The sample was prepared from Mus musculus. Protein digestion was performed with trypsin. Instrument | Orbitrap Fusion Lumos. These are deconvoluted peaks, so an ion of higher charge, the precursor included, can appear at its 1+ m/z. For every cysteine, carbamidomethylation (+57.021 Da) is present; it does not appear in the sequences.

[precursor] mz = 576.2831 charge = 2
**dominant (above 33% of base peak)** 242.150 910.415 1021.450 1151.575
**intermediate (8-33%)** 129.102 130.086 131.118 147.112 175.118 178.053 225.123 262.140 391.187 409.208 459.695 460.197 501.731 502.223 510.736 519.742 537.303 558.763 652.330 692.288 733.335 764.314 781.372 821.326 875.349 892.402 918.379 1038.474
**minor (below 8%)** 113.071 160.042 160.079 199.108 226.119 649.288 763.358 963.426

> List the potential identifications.
LQEEDKFDK
Match probability: 99%

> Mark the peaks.
147.112 is y1 +K, 262.140 is y2 +D, 409.208 is y3 +F, 537.303 is y4 +K, 652.330 is y5 +D, 781.372 is y6 +E, 391.187 is y6 2+, 910.415 is y7 +E, 1038.474 is y8 +Q, 519.742 is y8 2+, 242.150 is b2 +LQ, 129.102 is y1-H2O, 130.086 is y1-NH3, 763.358 is y6-H2O, 892.402 is y7-H2O, 1021.450 is y8-NH3, 510.736 is y8-H2O 2+, 225.123 is b2-NH3